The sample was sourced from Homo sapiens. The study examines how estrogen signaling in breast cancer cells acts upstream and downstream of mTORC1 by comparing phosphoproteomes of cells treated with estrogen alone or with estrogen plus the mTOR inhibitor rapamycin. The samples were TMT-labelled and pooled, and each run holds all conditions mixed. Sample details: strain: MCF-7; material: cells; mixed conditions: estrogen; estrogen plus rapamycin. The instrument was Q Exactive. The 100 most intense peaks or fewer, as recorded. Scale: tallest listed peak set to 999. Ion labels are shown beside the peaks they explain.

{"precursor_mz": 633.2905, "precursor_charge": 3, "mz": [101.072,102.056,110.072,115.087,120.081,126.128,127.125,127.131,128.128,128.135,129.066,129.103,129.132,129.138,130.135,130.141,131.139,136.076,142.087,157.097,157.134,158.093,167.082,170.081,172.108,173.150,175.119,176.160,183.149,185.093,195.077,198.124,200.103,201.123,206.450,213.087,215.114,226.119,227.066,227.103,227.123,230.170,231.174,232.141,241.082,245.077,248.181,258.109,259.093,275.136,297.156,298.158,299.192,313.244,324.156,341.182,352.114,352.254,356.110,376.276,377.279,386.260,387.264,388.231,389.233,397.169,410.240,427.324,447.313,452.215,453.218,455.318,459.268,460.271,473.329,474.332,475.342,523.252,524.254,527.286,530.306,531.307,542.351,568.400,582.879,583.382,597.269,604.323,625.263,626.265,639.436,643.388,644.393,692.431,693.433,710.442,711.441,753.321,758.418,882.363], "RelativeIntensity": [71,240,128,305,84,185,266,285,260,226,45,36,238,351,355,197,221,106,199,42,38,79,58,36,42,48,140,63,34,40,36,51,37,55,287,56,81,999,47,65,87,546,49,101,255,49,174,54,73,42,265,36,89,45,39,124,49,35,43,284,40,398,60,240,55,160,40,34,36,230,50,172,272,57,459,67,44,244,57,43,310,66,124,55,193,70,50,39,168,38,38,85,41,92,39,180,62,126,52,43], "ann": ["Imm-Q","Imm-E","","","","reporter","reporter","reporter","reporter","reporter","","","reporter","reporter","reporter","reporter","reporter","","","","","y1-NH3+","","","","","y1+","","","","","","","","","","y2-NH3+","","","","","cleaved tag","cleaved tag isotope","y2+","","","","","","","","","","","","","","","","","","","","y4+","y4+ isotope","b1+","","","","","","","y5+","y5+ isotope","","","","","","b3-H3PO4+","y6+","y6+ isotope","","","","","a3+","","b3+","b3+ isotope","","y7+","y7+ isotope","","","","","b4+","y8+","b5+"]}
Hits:
  (tmt)-S(ph)PMQEEEDLAAGVGR (99%)
Molecular formula: C72[13C]4H126N20[15N]O31PS; Monoisotopic mass: 1896.8491 Da; Protein: Ubiquitin carboxyl-terminal hydrolase BAP1 (BAP1, Q92560)